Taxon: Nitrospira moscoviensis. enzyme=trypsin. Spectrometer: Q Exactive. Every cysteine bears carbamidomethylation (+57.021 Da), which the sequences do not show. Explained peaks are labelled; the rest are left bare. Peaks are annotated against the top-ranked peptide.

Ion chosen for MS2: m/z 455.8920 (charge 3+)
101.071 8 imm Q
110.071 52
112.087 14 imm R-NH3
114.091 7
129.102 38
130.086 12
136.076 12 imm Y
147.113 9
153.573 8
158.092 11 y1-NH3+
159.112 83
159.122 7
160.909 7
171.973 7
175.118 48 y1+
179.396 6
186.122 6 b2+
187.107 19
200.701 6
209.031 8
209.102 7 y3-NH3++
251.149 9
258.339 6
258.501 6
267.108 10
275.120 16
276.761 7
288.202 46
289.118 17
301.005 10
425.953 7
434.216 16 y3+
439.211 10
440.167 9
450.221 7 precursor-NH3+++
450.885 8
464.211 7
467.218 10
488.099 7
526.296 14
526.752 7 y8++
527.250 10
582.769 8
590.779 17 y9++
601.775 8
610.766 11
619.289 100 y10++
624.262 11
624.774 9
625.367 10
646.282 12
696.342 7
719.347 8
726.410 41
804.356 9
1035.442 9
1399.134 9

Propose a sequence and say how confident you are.
1) KGQSYRPDCVR (confidence 99%)

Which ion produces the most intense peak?
m/z 619.289: y10++, the last 10 residues (GQSYRPDCVR), charge 2+.

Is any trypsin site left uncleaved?
1, on the C-terminal side of K1.

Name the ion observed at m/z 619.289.
m/z 619.289, ion y10++, the last 10 residues (GQSYRPDCVR), charge 2+.